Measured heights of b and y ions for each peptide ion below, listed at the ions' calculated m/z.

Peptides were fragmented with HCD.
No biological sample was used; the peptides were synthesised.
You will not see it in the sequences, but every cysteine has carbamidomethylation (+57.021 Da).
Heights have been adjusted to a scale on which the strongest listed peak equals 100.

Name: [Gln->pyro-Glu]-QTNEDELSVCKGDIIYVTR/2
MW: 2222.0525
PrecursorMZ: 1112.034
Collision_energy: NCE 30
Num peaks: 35
175.119 18 y1
213.087 1 b2
276.167 25 y2
327.130 17 b3
375.235 21 y3
456.173 48 b4
532.809 2 y9++
538.298 46 y4
571.199 62 b5
612.824 11 y10++
651.382 25 y5
662.358 5 y11++
700.242 83 b6
705.874 30 y12++
762.416 31 y13++
764.466 39 y6
813.326 24 b7
826.937 43 y14++
843.388 2 b15++
879.493 9 y7
884.451 20 y15++
900.358 10 b8
936.515 76 y8
948.972 8 y16++
1005.994 6 y17++
1064.610 36 y9
1224.641 100 y10
1323.709 41 y11
1410.741 79 y12
1459.601 14 b13
1523.825 16 y13
1572.685 4 b14
1652.868 4 y14
1685.769 4 b15
1767.895 4 y15

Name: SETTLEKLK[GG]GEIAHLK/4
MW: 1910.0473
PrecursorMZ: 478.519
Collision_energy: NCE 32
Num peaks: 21
147.113 39 y1
217.082 85 b2
260.197 29 y2
318.130 7 b3
384.224 6 y7++
397.256 21 y3
468.293 37 y4
498.300 15 y12+++
505.293 10 y8++
531.982 8 y13+++
561.835 8 y9++
581.377 20 y5
625.883 51 y10++
690.404 92 y11++
710.420 14 y6
746.946 100 y12++
767.441 51 y7
797.470 28 y13++
912.515 8 y15++
1009.579 20 y8
1122.663 15 y9

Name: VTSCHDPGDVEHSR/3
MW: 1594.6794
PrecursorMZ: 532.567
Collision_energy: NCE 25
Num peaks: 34
175.119 2 y1
200.109 6 y3++
201.123 24 b2
262.151 5 y2
264.630 4 y4++
314.164 18 y5++
350.640 3 b6++
371.678 3 y6++
399.210 17 y3
400.188 1 y7++
427.677 1 b8++
448.186 1 b4
448.715 94 y8++
485.190 15 b9++
506.228 8 y9++
528.253 26 y4
534.724 4 b10++
574.758 20 y10++
585.245 3 b5
599.246 3 b11++
627.321 10 y5
654.773 14 y11++
667.775 3 b12++
698.289 100 y12++
700.272 38 b6
742.348 4 y6
748.813 57 y13++
799.369 4 y7
854.346 1 b8
896.422 15 y8
969.373 16 b9
1011.449 3 y9
1068.442 3 b10
1197.484 2 b11

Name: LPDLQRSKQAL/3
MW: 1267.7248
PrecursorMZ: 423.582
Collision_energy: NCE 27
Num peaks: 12
132.102 3 y1
203.139 2 y2
211.144 1 b2
326.171 1 b3
331.198 1 y3
472.288 8 y8++
529.801 20 y9++
569.322 5 b10++
578.328 100 y10++
830.484 2 y7
943.568 1 y8
1058.595 1 y9

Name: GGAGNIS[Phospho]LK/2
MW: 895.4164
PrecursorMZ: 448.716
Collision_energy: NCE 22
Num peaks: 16
115.050 15 b2
147.113 22 y1
186.087 31 b3
243.109 19 b4
260.197 9 y2
327.665 2 y5++
356.175 2 y6++
357.152 6 b5
391.694 51 y7++
420.205 15 y8++
427.195 44 y3
470.236 7 b6
540.279 19 y4
654.322 30 y5
711.344 100 y6
782.381 27 y7

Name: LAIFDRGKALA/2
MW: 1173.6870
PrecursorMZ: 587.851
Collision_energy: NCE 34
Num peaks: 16
185.128 100 b2
203.139 12 y2
298.213 9 b3
439.248 9 y8++
451.266 12 b8++
486.785 24 b9++
495.790 26 y9++
531.309 22 y10++
543.327 19 b10++
615.394 9 y6
730.421 17 y7
877.489 58 y8
901.525 33 b8
972.562 35 b9
990.573 63 y9
1061.610 30 y10

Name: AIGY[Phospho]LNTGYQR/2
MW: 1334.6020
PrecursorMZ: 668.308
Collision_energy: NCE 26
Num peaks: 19
175.119 8 y1
185.128 25 b2
242.150 10 b3
303.178 10 y2
466.241 7 y3
485.180 26 b4
523.262 25 y4
576.248 40 y9++
598.264 10 b5
624.310 24 y5
632.790 19 y10++
712.307 5 b6
738.353 42 y6
813.354 3 b7
851.437 40 y7
870.376 1 b8
1094.467 12 y8
1151.488 100 y9
1161.498 2 b10

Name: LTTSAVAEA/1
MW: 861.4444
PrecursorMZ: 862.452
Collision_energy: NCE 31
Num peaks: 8
215.139 47 b2
219.098 17 y2
290.135 28 y3
460.240 100 y5
474.256 98 b5
573.324 58 b6
644.361 28 b7
773.404 17 b8

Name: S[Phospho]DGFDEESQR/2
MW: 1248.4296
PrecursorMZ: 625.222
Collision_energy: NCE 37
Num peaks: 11
175.119 21 y1
283.033 8 b2
303.178 8 y2
340.054 7 b3
390.210 41 y3
519.252 40 y4
648.295 66 y5
763.322 100 y6
910.390 56 y7
967.412 18 y8
1082.438 4 y9

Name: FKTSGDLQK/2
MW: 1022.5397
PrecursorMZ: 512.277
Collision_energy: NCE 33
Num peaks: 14
147.113 17 y1
275.171 12 y2
276.171 26 b2
377.218 5 b3
388.255 13 y3
438.743 16 y8++
503.282 10 y4
560.304 10 y5
636.299 5 b6
647.336 25 y6
748.384 100 y7
749.383 32 b7
876.479 6 y8
877.441 6 b8